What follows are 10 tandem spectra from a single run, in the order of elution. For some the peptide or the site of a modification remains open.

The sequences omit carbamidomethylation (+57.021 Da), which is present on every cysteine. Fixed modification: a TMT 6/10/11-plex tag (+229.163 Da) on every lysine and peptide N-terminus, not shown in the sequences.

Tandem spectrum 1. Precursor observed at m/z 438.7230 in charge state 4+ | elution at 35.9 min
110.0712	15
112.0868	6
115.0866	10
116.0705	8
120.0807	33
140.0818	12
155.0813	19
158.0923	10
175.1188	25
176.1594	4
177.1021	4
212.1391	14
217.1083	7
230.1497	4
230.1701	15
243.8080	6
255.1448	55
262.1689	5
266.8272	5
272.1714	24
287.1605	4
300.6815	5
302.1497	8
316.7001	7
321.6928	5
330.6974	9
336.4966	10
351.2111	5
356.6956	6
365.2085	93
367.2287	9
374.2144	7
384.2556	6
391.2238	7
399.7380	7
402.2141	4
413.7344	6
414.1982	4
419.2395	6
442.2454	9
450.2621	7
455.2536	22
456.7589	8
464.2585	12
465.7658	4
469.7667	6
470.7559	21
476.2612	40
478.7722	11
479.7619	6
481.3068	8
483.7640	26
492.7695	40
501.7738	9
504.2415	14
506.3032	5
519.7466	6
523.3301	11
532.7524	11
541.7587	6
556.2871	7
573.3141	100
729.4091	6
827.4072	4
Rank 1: HRHS(+79.97)PTGPPGFPR
Estimated probability: 99%
Assignments: y5 573.3141; b4-H3PO4 2+ 365.2085; y2-NH3 255.1448; y4 476.2612; b7-H3PO4 2+ 492.7695; imm(F) 120.0807; y1 175.1188; y2 272.1714; GP internal 155.0813; whole tag 230.1701; imm(H) 110.0712; b6-H2O 2+ 504.2415; b6-H3PO4 2+ 464.2585; b2 523.3301; b7-H2O 2+ 532.7524; y1-NH3 158.0923; b3 2+ 330.6974; b1 367.2287; PGF internal 302.1497; y5-NH3 556.2871; b7 2+ 541.7587; b5-H3PO4 2+ 413.7344; b4-H3PO4 729.4091; imm(R-NH3) 112.0868; y3 419.2395; b2-NH3 506.3032; b3-H2O 2+ 321.6928; b2 2+ 262.1689; b4 2+ 414.1982; y5 2+ 287.1605; y3-NH3 402.2141

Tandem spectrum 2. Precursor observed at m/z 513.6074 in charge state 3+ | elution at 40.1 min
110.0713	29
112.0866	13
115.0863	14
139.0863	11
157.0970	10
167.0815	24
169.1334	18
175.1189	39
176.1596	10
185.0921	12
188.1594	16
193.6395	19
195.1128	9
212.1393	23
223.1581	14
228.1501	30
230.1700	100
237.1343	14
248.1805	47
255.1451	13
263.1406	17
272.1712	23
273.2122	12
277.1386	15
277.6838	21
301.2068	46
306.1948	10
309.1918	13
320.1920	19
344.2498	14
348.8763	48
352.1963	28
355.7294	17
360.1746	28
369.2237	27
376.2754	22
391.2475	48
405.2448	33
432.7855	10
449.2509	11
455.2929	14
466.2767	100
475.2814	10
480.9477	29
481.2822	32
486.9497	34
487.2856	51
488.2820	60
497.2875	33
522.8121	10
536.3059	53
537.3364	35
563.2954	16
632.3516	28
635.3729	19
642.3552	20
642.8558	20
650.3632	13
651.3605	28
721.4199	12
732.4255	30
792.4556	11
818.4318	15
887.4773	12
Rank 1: APRPSAPS(+79.97)PPPR
Estimated probability: 99%
Assignments: whole tag 230.1700; y4 466.2767; b8-H3PO4 2+ 488.2820; b1 301.2068; y1 175.1189; b3-NH3 537.3364; b6 2+ 405.2448; prec-H3PO4 3+ M+1 481.2822; prec-H3PO4 3+ 480.9477; y3-NH3 352.1963; y6-H3PO4 632.3516; y3 369.2237; y2 272.1712; b3 2+ 277.6838; imm(R-NH3) 112.0866; y2-NH3 255.1451; a1 273.2122; y9-H3PO4 887.4773; b5-NH3 721.4199; y4-NH3 449.2509; b6-NH3 792.4556

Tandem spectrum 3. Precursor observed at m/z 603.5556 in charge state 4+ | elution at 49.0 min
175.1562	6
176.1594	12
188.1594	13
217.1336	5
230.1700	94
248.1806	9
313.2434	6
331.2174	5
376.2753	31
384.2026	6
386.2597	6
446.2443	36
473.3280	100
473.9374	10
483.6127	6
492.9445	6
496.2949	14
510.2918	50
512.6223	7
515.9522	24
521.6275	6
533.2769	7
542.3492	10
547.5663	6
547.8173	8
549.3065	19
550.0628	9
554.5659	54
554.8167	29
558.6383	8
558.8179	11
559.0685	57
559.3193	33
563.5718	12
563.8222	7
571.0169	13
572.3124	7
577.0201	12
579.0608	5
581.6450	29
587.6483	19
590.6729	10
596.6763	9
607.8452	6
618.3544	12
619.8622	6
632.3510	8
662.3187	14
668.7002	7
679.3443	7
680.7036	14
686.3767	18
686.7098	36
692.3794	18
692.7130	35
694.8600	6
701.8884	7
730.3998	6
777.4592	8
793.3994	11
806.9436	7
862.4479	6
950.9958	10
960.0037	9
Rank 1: TDSEKPFRGS(+79.97)QS(+79.97)PK
Estimated probability: 99%
Assignments: y2 473.3280; whole tag 230.1700; b5 2+ 510.2918; b2 446.2443; y1 376.2753; b4 662.3187; b6 2+ 558.8179; y3-H3PO4 542.3492; b8 3+ 473.9374; b7 2+ 632.3510; b3 533.2769; b8-NH3 2+ 701.8884; b9-NH3 2+ 730.3998; b9 3+ 492.9445; b1 331.2174; prec-H3PO4 4+ 579.0608

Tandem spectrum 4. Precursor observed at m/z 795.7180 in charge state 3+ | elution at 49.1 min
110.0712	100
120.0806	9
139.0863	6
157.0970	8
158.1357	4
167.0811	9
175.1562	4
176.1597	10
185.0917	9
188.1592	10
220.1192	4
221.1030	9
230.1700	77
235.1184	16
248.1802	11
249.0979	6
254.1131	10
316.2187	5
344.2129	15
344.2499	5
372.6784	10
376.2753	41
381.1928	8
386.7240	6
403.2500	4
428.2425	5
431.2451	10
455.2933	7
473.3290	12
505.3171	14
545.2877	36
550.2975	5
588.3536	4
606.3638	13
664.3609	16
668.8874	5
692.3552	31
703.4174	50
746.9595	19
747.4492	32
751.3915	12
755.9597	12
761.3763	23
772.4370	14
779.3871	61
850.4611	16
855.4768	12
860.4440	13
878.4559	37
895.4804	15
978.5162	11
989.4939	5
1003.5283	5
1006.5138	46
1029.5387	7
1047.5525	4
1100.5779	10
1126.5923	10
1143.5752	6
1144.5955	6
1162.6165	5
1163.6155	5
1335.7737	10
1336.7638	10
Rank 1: NSNFSVQHPSSTS(+79.97)PTEK
Estimated probability: 90%
Also possible: NSNFSVQHPS(+79.97)STSPTEK (5%)
The doubt is over which residue is modified.
Assignments, taking the likeliest candidate: imm(H) 110.0712; whole tag 230.1700; b5 779.3871; y4 703.4174; b7 1006.5138; y1 376.2753; b6 878.4559; b3 545.2877; b4 692.3552; b5-H2O 761.3763; a6 850.4611; a4 664.3609; HP internal 235.1184; b1 344.2129; y2 505.3171; y5-H3PO4 772.4370; b6-H2O 860.4440; y3 606.3638; a5 751.3915; a7 978.5162; b2 431.2451; PS internal 185.0917; imm(F) 120.0806; PS-H2O internal 167.0811; PS-CO internal 157.0970; b8 1143.5752; y9-H3PO4 1144.5955; y5-H3PO4 2+ 386.7240; a1 316.2187; b7-NH3 989.4939; a2 403.2500; y8-H3PO4 1047.5525; y3-H2O 588.3536

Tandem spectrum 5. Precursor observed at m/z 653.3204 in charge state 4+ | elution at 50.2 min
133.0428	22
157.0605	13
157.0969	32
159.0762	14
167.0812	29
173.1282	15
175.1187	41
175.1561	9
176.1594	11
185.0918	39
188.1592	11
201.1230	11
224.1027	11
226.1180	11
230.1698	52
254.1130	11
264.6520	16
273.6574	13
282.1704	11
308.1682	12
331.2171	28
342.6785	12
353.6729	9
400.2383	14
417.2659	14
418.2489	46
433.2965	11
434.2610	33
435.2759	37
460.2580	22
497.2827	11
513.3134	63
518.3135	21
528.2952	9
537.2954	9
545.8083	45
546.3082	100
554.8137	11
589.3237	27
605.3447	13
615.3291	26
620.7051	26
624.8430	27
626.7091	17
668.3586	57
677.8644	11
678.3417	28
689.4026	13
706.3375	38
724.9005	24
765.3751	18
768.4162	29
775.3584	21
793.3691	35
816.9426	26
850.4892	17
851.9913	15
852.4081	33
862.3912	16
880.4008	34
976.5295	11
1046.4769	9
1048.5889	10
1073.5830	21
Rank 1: TSQCSSPSLSASPGS(+79.97)PTRPQIR
Estimated probability: 95%
Assignments: b3 546.3082; y4 513.3134; y13-H3PO4 2+ 668.3586; whole tag 230.1698; b2 418.2489; y10-H3PO4 2+ 545.8083; y1 175.1187; SP internal 185.0918; b4 706.3375; b5 793.3691; b6 880.4008; y7 2+ 434.2610; a6 852.4081; SP-CO internal 157.0969; y15-H3PO4 2+ 768.4162; SP-H2O internal 167.0812; a4 678.3417; b1 331.2171; y11-H3PO4 2+ 589.3237; y12-H3PO4 2+ 624.8430; y16-H3PO4 2+ 816.9426; y14-H3PO4 2+ 724.9005; imm(C(cam)) 133.0428; a3 518.3135; b5-H2O 775.3584; y14-NH3 2+ 765.3751; y7-NH3 850.4892; b6-H2O 862.3912; SL-CO internal 173.1282; SA internal 159.0762; b2-H2O 400.2383; PQ internal 226.1180; SL internal 201.1230; y9-H3PO4 2+ 497.2827; b8-H2O 1046.4769; b3-H2O 528.2952

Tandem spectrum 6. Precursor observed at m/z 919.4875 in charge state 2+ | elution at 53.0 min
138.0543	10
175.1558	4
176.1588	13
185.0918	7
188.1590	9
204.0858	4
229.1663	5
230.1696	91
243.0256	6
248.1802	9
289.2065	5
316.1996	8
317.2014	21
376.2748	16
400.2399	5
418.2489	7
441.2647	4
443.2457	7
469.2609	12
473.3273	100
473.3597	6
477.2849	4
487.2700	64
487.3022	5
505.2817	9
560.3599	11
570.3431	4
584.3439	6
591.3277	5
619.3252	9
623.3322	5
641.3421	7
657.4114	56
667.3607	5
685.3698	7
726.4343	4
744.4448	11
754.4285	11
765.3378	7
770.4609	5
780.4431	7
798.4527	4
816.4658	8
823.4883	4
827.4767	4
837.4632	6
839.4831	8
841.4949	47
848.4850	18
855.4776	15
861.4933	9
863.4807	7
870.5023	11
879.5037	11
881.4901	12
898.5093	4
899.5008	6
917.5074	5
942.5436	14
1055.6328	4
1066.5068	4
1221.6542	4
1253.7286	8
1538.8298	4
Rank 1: STS(+79.97)PTLTPSPSPK
Estimated probability: 95%
Assignments: y2 473.3273; whole tag 230.1696; b3-H3PO4 487.2700; y4 657.4114; y6 841.4949; b1 317.2014; y1 376.2748; y7 942.5436; y3 560.3599; prec-H3PO4 2+ 870.5023; y5 744.4448; y10 1253.7286; b5-H2O 765.3378; b2 418.2489; PS internal 185.0918; b5-H3PO4 685.3698; b7-H3PO4 899.5008; a1 289.2065; b2-H2O 400.2399; y6-H2O 823.4883; y8 1055.6328; y5-H2O 726.4343; b6-H3PO4 798.4527

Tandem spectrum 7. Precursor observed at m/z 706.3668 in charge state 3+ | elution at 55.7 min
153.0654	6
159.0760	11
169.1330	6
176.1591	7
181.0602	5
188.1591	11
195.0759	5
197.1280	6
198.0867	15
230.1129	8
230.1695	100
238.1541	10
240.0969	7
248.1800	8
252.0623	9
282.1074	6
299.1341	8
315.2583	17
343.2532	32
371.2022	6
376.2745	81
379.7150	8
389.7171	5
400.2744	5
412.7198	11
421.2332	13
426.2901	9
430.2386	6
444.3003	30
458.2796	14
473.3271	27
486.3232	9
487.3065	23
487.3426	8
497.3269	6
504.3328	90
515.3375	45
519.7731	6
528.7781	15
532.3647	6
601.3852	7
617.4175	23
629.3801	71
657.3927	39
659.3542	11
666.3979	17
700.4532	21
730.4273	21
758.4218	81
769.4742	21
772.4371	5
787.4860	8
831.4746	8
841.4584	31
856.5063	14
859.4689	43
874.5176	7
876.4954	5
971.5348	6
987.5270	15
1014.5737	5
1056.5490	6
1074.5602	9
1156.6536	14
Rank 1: LTANETQSASST(+79.97)LQK
Estimated probability: 70%
Also possible: LTANETQSASS(+79.97)TLQK (20%); LTANETQSAS(+79.97)STLQK (10%)
The doubt is over which residue is modified.
Assignments, taking the likeliest candidate: whole tag 230.1695; y2 504.3328; b5 758.4218; y1 376.2745; b4 629.3801; b3 515.3375; b6 859.4689; b1 343.2532; b6-H2O 841.4584; b2 444.3003; y2-NH3 487.3065; y3 617.4175; y4-H3PO4 700.4532; a5 730.4273; a1 315.2583; b7 987.5270; SA internal 159.0760; y2-H2O 486.3232; b8 1074.5602; b2-H2O 426.2901; TQ internal 230.1129; a3 487.3426; a6 831.4746; y5-H3PO4 787.4860; a4 601.3852; y6-H3PO4 874.5176; b3-H2O 497.3269; b8-H2O 1056.5490

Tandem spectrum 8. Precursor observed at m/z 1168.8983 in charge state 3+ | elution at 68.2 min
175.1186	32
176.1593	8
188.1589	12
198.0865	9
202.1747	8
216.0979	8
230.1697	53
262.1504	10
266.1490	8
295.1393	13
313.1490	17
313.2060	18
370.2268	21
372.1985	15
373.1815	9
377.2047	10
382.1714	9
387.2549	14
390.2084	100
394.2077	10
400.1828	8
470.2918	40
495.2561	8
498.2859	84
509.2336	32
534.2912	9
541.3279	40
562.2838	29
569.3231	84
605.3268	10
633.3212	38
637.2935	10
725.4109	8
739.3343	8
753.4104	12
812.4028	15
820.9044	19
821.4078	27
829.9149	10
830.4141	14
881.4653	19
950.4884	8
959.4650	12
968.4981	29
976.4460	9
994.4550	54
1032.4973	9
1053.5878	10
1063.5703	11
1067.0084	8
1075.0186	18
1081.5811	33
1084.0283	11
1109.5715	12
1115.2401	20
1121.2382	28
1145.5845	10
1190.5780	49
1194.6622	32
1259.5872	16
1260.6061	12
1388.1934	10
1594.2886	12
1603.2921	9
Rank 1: M(+15.99)GQAPSQSLLPPAQDQPRS(+79.97)PVPSAFSDQSR
Estimated probability: 90%
Assignments: y3 390.2084; b3-CH4SO 498.2859; b4-CH4SO 569.3231; y9 994.4550; whole tag 230.1697; y11 1190.5780; b4 633.3212; b9-CH4SO 1081.5811; b10-CH4SO 1194.6622; y1 175.1186; PPAQD internal 509.2336; b8-CH4SO 968.4981; b3 562.2838; y15-H3PO4 2+ M+1 821.4078; b2-CH4SO 370.2268; y15-H3PO4 2+ 820.9044; b7-CH4SO 881.4653; y20-H3PO4 2+ 1075.0186; PSQ internal 313.1490; y12-H3PO4 1259.5872; y3-H2O 372.1985; PSQ-H2O internal 295.1393; b6-CH4SO 753.4104; PPAQ internal 394.2077; b9 1145.5845; a4 605.3268; b1 377.2047; y2 262.1504; PPAQDQ internal 637.2935; y9-H2O 976.4460; b8 1032.4973; y3-NH3 373.1815; a3 534.2912; PPA internal 266.1490; PSQS internal 400.1828; y6 739.3343

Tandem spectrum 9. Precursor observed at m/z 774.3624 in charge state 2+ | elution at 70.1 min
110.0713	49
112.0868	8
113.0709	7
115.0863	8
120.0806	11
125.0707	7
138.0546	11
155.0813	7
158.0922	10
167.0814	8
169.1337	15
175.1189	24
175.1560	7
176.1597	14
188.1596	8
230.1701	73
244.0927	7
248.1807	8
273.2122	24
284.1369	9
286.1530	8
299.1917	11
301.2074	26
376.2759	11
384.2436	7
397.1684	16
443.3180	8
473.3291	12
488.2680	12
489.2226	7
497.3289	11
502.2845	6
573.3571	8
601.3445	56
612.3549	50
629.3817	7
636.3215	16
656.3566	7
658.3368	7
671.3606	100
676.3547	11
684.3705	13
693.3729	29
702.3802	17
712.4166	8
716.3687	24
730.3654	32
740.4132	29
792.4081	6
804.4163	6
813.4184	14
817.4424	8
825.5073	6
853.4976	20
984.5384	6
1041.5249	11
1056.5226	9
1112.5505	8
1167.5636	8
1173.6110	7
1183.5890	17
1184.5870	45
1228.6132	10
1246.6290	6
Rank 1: AM(+15.99)LDQLMGTS(+79.97)R
Estimated probability: 55%
Also possible: AM(+15.99)LDQLMGT(+79.97)SR (35%)
The doubt is over which residue is modified.
Assignments, taking the likeliest candidate: whole tag 230.1701; b4-CH4SO 612.3549; b5-CH4SO 740.4132; b1 301.2074; y1 175.1189; a1 273.2122; b6-CH4SO 853.4976; b3-CH4SO 497.3289; b4 676.3547; y1-NH3 158.0922; imm(R-NH3) 112.0868; b4-H2O 658.3368; b2-CH4SO 384.2436; b5 804.4163; b7-CH4SO 984.5384

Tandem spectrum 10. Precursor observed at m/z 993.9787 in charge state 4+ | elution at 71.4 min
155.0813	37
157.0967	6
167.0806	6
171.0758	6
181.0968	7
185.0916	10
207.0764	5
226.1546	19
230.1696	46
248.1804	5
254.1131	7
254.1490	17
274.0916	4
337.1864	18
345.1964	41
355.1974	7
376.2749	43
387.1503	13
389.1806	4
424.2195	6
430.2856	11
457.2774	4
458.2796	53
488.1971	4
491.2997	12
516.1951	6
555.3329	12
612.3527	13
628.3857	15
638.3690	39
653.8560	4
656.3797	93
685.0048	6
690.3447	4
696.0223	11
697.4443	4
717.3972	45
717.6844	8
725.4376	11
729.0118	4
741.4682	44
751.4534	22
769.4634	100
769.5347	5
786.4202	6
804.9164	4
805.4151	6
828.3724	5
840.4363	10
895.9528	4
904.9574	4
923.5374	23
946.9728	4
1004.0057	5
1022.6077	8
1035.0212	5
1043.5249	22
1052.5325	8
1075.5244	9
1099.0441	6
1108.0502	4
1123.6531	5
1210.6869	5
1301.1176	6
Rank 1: DLPTIPGVTSPSSDEPPM(+15.99)EASQSHLRNS(+79.97)PEDK
Estimated probability: 95%
Assignments: b5 769.4634; b4 656.3797; b2 458.2796; whole tag 230.1696; y4 717.3972; a5 741.4682; y1 376.2749; b1 345.1964; b4-H2O 638.3690; PG internal 155.0813; b7 923.5374; b5-H2O 751.4534; PGV internal 254.1490; a4 628.3857; PSSD internal 387.1503; y2 491.2997; b3 555.3329; a2 430.2856; y13-H3PO4 2+ 840.4363; SP internal 185.0916; y17-H3PO4 2+ 1075.5244; b8 1022.6077; PGVT internal 355.1974; y5-H3PO4 786.4202; PSSDE internal 516.1951; SP-H2O internal 167.0806; y12-H3PO4 2+ M+1 805.4151; GV internal 157.0967; b10 1210.6869; b9 1123.6531; y14-H3PO4 2+ 904.9574; y12-H3PO4 2+ 804.9164; y9-H3PO4 2+ 653.8560

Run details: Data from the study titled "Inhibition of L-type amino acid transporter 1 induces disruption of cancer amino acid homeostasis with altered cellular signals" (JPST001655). Material from Homo sapiens was analysed. Tryptic phosphopeptides enriched by Fe(III)-IMAC, TMT 10-plex labeled, mixed, high pH C18 fractionated; nano LC-MS/MS on Q Exactive, MS2-based TMT quantitation. The sample: material: biliary tract cancer cells; strain: KKU-100; time: 30 min; extract: Fe(III)-IMAC phosphopeptide enrichment. Cleavage enzyme: trypsin. Measured on Q Exactive.